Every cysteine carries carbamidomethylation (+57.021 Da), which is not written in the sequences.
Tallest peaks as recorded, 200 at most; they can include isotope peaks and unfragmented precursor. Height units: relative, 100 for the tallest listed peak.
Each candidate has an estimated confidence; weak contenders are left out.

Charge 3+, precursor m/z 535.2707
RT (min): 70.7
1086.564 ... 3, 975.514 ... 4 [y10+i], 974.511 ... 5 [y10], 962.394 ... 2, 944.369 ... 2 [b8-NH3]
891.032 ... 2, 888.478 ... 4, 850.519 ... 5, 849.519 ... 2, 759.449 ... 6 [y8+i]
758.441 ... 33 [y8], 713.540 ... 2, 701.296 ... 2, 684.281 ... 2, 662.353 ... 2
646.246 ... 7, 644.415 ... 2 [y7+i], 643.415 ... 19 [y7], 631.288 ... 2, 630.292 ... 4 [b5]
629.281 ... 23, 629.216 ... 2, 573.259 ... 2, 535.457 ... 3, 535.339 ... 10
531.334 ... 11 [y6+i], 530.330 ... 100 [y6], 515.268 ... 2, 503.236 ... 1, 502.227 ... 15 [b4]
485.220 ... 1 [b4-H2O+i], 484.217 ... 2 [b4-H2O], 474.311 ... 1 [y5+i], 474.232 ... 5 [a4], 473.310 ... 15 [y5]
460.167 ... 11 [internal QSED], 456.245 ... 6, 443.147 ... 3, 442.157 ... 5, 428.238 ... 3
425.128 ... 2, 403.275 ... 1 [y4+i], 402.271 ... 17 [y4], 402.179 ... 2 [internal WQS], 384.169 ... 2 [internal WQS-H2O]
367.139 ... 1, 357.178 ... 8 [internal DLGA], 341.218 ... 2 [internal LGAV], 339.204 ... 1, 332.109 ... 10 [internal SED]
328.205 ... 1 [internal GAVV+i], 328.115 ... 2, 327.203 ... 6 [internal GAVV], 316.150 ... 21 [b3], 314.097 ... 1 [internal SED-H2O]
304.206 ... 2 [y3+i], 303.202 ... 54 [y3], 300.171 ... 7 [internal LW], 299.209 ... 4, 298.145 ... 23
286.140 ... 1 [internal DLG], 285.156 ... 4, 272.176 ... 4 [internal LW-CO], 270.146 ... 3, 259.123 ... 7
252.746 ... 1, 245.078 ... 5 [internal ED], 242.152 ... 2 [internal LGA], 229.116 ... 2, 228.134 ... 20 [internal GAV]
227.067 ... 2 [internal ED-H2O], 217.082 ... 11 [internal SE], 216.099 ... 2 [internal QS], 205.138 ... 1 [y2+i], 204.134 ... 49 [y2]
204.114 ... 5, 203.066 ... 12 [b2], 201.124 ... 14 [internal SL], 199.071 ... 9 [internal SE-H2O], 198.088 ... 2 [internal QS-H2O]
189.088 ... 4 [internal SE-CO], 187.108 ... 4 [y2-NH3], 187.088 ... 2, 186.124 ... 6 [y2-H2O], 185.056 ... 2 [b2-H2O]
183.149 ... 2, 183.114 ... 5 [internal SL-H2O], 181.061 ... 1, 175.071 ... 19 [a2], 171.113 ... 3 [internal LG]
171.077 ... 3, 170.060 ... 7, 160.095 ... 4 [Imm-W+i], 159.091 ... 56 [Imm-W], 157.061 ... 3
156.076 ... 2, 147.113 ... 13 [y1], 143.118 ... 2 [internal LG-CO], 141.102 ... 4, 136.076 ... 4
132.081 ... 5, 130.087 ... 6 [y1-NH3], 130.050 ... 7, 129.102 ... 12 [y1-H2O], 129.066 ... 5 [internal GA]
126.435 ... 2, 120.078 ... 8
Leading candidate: DSLWQSEDLGAVVGK (99%)
Calculated mass: 1602.7890 Da
Intensity explained: 76%
Organism: Sordaria macrospora

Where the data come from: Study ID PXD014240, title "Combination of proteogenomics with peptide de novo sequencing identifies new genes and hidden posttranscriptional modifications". The sample derives from Sordaria macrospora. Enzyme: trypsin.